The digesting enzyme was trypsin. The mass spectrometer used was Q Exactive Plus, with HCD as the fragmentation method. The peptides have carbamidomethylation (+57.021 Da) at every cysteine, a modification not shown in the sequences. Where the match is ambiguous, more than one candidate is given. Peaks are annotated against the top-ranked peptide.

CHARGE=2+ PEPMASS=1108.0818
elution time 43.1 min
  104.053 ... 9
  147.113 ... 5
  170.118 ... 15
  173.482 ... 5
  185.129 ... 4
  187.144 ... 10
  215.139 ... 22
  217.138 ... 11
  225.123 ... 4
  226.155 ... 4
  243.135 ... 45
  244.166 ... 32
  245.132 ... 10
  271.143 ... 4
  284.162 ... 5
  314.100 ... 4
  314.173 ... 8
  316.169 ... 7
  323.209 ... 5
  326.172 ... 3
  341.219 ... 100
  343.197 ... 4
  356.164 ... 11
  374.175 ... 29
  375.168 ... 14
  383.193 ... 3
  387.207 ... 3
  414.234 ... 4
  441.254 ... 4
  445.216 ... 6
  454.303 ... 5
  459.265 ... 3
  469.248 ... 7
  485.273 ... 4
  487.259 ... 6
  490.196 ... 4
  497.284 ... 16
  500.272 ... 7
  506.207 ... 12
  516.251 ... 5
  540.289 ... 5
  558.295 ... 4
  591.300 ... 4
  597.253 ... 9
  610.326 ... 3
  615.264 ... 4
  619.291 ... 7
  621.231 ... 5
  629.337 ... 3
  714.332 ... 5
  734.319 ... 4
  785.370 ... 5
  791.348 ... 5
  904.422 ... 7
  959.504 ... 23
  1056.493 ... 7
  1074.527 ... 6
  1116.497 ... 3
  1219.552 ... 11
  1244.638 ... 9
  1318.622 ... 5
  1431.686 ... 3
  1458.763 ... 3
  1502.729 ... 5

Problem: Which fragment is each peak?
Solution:
  341.219 y_3
  243.135 b_2
  244.166 y_2
  374.175 b_3
  959.504 y_8
  215.139 a_2
  375.168 int(PYN)
  506.207 int(PYNM)
  356.164 b_3-H2O
  217.138 int(IM-CO)
  245.132 int(IM)
  104.053 imm. M
  1244.638 y_11
  316.169 int(MIA)
  469.248 b_4-H2O
  619.291 int(PYNML)
  500.272 int(K(+86.04)GLD)
  487.259 b_4
  1074.527 y_9
  540.289 b_5-H2O
  147.113 y_1
  454.303 y_4
  323.209 y_3-H2O
  225.123 b_2-H2O
  226.155 y_2-H2O
  343.197 int(QK(+86.04))
  558.295 b_5
  490.196 int(DPYN)
  185.129 int(IA)
  414.234 int(AQK(+86.04))
  485.273 int(AAQK(+86.04))
  271.143 int(AAQ)
  459.265 a_4
  387.207 int(MIAA)
  1458.763 y_12
  383.193 int(GLDP)
  629.337 b_6
  326.172 int(LDP)

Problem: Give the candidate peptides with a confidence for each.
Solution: EIMIAAQK(+86.04)GLDPYNMLPPK
Estimated probability: 0.90

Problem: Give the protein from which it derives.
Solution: Cytochrome c oxidase subunit 5B, mitochondrial (Cox5b, P19536), residues 49 to 67 (not unique: other genes encoding it, 1).

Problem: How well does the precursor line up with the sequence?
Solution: The expected m/z is 1108.0787, making the error +2.8 ppm.